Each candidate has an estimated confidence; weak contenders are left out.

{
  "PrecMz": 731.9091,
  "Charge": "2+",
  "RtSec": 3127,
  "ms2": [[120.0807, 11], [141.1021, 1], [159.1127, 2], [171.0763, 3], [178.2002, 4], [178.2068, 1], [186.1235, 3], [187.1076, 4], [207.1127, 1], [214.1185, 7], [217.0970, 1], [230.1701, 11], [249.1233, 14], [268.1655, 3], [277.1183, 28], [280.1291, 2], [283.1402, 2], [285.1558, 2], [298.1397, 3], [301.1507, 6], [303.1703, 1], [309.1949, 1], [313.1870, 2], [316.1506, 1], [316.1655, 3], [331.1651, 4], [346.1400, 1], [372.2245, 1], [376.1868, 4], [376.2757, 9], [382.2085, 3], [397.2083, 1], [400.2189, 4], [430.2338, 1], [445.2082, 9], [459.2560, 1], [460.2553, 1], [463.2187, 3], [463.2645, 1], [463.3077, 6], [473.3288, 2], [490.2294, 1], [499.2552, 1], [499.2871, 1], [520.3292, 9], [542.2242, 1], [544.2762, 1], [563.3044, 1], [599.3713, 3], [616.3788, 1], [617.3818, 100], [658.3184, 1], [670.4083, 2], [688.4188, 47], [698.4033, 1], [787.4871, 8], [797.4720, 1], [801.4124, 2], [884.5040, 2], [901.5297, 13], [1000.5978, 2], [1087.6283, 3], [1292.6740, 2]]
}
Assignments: 120.08 immonium F; 159.11 internal VS-CO; 186.12 internal VN-CO; 187.11 internal VS; 214.12 internal VN; 230.17 intact tag; 249.12 a2; 268.17 internal VAP; 277.12 b2; 283.14 internal SVN-H2O; 285.16 internal NVA; 298.14 internal EVS-H2O; 301.15 internal SVN; 313.19 internal VNV; 316.15 internal EVS; 376.19 b3; 376.28 y1; 382.21 internal NVAP; 400.22 internal VSVN; 445.21 b4-H2O; 463.22 b4; 463.31 y2; 520.33 y3; 544.28 b5-H2O; 599.37 y4-H2O; 617.38 y4; 658.32 b6-H2O; 670.41 y5-H2O; 688.42 y5; 787.49 y6; 884.50 y7-NH3; 901.53 y7; 1000.60 y8; 1087.63 y9
Ranked matches:
1) FEVSVNVAPGSK[TMT6plex] (prob. 0.99)
Precursor mass error: +0.4 ppm; Intensity explained: 88%; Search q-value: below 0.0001; Source protein: Inter alpha-trypsin inhibitor, heavy chain 4 (Itih4, A6X935); Position in protein: 128-139; Order not fixed by the main ion series: F1-E2

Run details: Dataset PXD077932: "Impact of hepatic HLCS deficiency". Origin (species): Mus musculus. Peptides were generated by digestion with trypsin. The instrument in this experiment was Orbitrap Fusion Lumos; ions were fragmented by HCD.